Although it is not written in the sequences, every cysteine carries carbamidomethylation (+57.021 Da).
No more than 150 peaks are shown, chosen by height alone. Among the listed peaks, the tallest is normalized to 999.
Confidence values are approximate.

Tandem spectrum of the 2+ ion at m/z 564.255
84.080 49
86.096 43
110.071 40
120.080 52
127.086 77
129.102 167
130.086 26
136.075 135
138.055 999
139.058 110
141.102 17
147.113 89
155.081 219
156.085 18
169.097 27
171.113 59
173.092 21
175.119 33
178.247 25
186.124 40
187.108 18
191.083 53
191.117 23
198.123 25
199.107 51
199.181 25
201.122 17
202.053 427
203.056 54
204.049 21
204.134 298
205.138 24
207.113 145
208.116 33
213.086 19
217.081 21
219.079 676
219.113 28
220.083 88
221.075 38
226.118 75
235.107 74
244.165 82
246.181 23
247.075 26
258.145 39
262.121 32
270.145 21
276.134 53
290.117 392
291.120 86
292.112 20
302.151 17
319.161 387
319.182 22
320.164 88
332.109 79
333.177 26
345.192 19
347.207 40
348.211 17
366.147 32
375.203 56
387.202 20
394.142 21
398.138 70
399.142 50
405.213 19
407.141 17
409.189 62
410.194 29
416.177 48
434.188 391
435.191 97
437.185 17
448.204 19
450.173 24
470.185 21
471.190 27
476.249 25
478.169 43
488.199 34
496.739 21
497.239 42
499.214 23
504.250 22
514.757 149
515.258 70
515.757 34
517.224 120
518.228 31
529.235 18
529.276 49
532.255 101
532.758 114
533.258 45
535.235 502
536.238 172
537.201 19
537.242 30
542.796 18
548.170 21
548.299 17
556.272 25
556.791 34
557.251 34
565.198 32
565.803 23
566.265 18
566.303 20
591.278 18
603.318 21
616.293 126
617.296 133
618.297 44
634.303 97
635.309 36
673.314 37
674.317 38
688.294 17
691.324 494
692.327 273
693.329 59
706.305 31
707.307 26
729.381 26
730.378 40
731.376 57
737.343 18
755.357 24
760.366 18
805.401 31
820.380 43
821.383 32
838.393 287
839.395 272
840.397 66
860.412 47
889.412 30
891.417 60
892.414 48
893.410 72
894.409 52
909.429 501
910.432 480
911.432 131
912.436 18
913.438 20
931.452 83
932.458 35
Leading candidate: AM[Oxidation]AFGVTN[Deamidated]DGK
Match confidence: very high, 99%
Bond coverage: 9 of 10 | Order taken from the database: A1-M2
Ion assignments: y1 147.113; y2 204.134; y3 319.161; y4 434.188; y5 535.235; y6 634.303; y7 691.324; y8 838.393; y9 909.429; b2 219.079; b3 290.117; b4 437.185; y1-H2O 129.102; y1-NH3 130.086; y2-H2O 186.124; y2-NH3 187.108; y4-H2O 416.177; y5-H2O 517.224; y6-H2O 616.293; y7-H2O 673.314; y8-H2O 820.380; y9-H2O 891.417; b2-CH4SO 155.081; b3-CH4SO 226.118; b6-CH4SO 529.276; a2 191.083; a3 262.121; a4 409.189; precursor-CH4SO 2+ 532.255; internal AF-CO 191.117; internal VT 201.122; internal TN[Deamidated] 217.081; internal AF 219.113; internal GVT 258.145; internal AFG 276.134; internal TN[Deamidated]D 332.109; internal M[Oxidation]AF 366.147; internal AFGV 375.203; internal FGVT 405.213; Imm-K-NH3 84.080; Imm-F 120.080; b2-CH4SO 13C 156.085; y2 13C 205.138; b2 13C 220.083; b3 13C 291.120; y3 13C 320.164; a4 13C 410.194; y4 13C 435.191; y5-H2O 13C 518.228; precursor-CH4SO 2+ 13C 532.758; precursor-CH4SO 2+ 13C2 533.258; y5 13C 536.238; y5 13C2 537.242; y6 13C 635.309; y7 13C 692.327; y7 13C2 693.329; y8-H2O 13C 821.383; y8 13C 839.395; y8 13C2 840.397; y9-H2O 13C 892.414; y9 13C 910.432; y9 13C2 911.432; y9 13C3 912.436

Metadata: The sample was obtained from Prevotella intermedia ATCC 25611 = DSM 20706. Recorded for this sample: strain: ATCC 25611. Digestion of the proteins employed trypsin. Spectrometer: Orbitrap Fusion Lumos.